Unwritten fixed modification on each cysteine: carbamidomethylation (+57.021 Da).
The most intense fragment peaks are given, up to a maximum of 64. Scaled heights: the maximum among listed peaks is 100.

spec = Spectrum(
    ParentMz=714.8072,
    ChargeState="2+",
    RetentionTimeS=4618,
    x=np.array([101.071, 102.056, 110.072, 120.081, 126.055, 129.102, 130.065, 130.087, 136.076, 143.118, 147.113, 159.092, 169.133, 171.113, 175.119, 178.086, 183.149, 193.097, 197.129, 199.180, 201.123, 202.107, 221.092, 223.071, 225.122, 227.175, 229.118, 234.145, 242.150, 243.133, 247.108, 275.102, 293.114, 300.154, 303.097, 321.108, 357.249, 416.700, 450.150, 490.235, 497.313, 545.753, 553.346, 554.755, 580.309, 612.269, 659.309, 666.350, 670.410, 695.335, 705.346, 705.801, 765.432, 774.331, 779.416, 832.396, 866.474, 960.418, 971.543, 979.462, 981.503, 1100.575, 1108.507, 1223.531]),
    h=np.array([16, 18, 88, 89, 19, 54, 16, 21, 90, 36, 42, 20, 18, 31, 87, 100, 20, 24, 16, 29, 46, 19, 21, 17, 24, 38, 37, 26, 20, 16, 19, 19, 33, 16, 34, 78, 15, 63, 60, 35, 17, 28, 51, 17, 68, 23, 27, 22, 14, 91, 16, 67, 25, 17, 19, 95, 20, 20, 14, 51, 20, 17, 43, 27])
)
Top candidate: (ac)-YDEFHDYLER (prob. 85%)
Modifications: acetylation on the N-terminus; Precursor mass error: +0.3 ppm; Backbone bonds with an ion: 7 of 9; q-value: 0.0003; Source protein: Ubiquitin carboxyl-terminal hydrolase 47 (Usp47, Q8BY87); Position in protein: 661-670; Protein's organism: Mus musculus; Precursor neutral mass: 1427.600 Da; Residues whose order the peaks leave open: Y7-E9
Peak identities: {"178.086": "a1", "832.396": "y6", "695.335": "y5", "136.076": "imm. Y", "120.081": "imm. F", "110.072": "imm. H", "175.119": "y1", "321.108": "b2", "580.309": "y4", "705.801": "prec-H2O 2+", "416.700": "y6 2+", "450.150": "b3", "979.462": "y7", "1108.507": "y8", "490.235": "y7 2+", "303.097": "b2-H2O", "293.114": "a2", "545.753": "y8-H2O 2+", "1223.531": "y9", "225.122": "int(LE-H2O)", "612.269": "y9 2+", "102.056": "imm. E", "554.755": "y8 2+", "243.133": "int(LE)"}

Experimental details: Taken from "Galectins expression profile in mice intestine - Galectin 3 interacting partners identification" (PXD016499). The sample analysed here came from Mus musculus. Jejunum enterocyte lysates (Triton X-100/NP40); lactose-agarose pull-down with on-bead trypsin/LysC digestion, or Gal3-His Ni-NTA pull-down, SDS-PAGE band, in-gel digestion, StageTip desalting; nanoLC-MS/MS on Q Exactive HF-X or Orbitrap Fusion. The digestion used trypsin. Precursors were fragmented using HCD.